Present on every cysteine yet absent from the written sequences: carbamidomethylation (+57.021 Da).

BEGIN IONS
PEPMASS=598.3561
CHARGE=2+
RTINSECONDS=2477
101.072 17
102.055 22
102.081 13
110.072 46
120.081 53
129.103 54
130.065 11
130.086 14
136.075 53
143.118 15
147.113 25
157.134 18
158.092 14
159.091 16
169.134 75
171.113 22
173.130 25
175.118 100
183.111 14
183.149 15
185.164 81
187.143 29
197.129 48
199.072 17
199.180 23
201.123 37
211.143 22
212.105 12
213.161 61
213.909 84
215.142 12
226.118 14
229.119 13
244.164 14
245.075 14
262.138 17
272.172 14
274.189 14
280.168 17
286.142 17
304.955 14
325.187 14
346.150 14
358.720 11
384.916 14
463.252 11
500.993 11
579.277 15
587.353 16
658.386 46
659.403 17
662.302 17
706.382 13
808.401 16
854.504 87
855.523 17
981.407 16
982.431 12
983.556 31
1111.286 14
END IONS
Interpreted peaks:
175.118 → y1 +R
274.189 → y2 +V
587.353 → y5 +AEL
658.386 → y6 +A
854.504 → y8 +PV
983.556 → y9 +E
213.161 → b2 +IV
158.092 → y1-NH3
185.164 → a2
102.055 → imm E
Putative peptide: IVEPVAAELVR
Chance of being right: 0.99
Backbone bonds with an ion: 6 of 10 | Taxon: Mycobacterium tuberculosis | Measured neutral mass: 1194.698 Da

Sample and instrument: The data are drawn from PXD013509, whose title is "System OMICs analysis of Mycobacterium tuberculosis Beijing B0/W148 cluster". Sample origin: Mycobacterium tuberculosis. The proteins had been digested by trypsin. The spectra were recorded on Q Exactive.